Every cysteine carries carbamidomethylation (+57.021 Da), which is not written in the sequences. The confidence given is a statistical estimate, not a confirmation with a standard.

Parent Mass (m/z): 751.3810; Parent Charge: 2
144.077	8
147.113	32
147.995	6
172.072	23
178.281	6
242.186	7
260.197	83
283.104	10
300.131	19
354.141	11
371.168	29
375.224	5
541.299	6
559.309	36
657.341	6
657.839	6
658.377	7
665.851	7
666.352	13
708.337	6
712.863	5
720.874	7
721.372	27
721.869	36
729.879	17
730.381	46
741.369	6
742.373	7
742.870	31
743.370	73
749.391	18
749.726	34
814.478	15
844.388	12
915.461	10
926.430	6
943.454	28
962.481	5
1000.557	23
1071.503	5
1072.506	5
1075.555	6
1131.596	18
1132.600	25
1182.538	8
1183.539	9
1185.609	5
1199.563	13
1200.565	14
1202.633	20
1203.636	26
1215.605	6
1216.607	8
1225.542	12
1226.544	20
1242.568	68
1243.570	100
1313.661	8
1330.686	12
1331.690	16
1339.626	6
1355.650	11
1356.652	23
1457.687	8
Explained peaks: y1 +K 147.113; y2 +L 260.197; y3 +D 375.224; y5 +PS 559.309; y6 +V 658.377; y7 +R 814.478; y8 +W 1000.557; y9 +M 1131.596; y10 +A 1202.633; y11 +Q 1330.686; y11^2 665.851; b1 +[Carbamyl]-Q 172.072; b2 +Q 300.131; b3 +A 371.168; b6 +MWR 844.388; b7 +V 943.454; b10 +PSD 1242.568; b11 +L 1355.650; y2-18 242.186; y5-18 541.299; y10-17 1185.609; y11-17 1313.661; y11-17^2 657.341; b2-17 283.104; b3-17 354.141; b7-17 926.430; b10-17 1225.542; a1 144.077; a7 915.461; precursor-18^2 742.373; precursor-17^2 742.870; y11-17^2 13C 657.839; y9 13C 1132.600; y10 13C 1203.636; b10 13C 1243.570; y11 13C 1331.690
Suggested sequence: [Carbamyl]-QQAMWRVPSDLK, probability 90%
Modifications: carbamylation on the N-terminus
Calculated monoisotopic mass: 1500.7507 Da
Matched intensity: 63%
Bond coverage: 10 of 11
Precursor neutral mass: 1500.747 Da
Order not fixed by the main ion series: P8-S9

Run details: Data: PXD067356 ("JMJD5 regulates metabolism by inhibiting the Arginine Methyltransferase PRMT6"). Species in the dataset: Homo sapiens and Mus musculus. Sample conditions: genotype: JMJD5 catalytically dead mutant. Enzyme: trypsin. The instrument in this experiment was Orbitrap Fusion Lumos; ions were fragmented by HCD.